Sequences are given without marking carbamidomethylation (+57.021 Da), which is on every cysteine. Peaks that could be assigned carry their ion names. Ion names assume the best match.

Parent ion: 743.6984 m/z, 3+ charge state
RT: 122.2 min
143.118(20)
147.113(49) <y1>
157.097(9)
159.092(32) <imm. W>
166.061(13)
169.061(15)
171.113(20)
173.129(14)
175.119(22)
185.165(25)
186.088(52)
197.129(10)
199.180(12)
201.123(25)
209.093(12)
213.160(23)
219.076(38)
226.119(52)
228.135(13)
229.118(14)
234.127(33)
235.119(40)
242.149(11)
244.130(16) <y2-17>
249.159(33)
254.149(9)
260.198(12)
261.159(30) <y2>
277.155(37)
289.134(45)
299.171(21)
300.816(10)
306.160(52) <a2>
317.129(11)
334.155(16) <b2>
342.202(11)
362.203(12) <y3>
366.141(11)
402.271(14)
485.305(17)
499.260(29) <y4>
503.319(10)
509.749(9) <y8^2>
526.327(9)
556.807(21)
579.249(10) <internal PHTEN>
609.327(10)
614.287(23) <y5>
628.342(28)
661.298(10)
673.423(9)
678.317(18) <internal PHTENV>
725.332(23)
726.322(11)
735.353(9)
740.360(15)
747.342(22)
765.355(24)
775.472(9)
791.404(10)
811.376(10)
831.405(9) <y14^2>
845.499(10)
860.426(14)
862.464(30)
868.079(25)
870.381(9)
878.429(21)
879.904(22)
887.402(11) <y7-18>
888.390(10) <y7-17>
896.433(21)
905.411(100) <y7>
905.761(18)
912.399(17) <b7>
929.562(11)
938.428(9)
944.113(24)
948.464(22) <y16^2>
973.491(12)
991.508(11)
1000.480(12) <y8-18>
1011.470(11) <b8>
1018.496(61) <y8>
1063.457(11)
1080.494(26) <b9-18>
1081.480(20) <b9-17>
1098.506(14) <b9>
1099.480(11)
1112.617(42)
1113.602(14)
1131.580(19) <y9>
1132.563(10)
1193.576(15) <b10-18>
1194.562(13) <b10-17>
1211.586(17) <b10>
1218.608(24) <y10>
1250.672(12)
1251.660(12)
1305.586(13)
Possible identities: {"WFPHTENVSIIYQDHTNK": "99%"}
Modifications: none
Elemental formula: C102H145N27O30
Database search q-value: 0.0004
Protein match: L-gulonolactone oxidase (Gulo, P10867)
Location: 220-237
Protein's organism: Rattus norvegicus
Peptide ends: one end was not made by the enzyme
Order not fixed by the main ion series: W1-F2, P3-H4, T5-N7, Y12-Q13

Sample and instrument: Organism: Rattus norvegicus. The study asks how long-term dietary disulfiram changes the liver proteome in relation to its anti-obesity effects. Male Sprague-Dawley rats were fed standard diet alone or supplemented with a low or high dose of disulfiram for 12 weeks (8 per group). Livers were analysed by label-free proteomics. Conditions of this sample: strain: Sprague-Dawley; material: liver; treatment: none (standard diet alone); dose: 0 mg/kg body weight; medium: standard diet; time: 12 weeks. The protease used was trypsin. Spectra from Q Exactive, fragmentation method HCD.